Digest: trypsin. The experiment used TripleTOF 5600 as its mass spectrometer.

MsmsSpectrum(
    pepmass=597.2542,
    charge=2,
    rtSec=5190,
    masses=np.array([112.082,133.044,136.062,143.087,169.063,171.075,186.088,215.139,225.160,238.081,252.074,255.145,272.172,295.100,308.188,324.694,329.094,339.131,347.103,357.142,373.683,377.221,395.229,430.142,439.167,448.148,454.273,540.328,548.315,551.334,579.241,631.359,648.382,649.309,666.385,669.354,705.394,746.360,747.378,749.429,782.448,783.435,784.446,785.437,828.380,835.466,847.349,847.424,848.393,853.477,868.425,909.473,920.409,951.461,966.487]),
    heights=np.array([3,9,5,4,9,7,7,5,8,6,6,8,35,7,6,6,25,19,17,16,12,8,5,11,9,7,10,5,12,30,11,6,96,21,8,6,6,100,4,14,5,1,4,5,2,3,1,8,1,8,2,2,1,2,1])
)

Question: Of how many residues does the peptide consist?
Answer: The peptide is 10 residues long.

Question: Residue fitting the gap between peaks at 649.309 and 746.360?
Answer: The residue mass of proline (P) is 97.053, which matches the gap of 97.051.

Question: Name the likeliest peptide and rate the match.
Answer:
1. EGC[Carbamidomethyl]TPPLS[Phospho]PR, very strong, 99%

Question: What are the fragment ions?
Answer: y2+ at 272.172; y3+ at 439.167; y5+ at 649.309; y6+ at 746.360; y6++ at 373.683; b3+ at 347.103; b4+ at 448.148; y2-NH3+ at 255.145; y4-H3PO4+ at 454.273; y5-H3PO4+ at 551.334; y6-H3PO4+ at 648.382; y6-H3PO4++ at 324.694; y7-H3PO4+ at 749.429; y8-H3PO4+ at 909.473; y9-H3PO4+ at 966.487; b2-H2O+ at 169.063; b3-H2O+ at 329.094; b4-H2O+ at 430.142; imm C(cam) at 133.044

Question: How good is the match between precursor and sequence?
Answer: The expected m/z is 597.2547, making the error -0.8 ppm.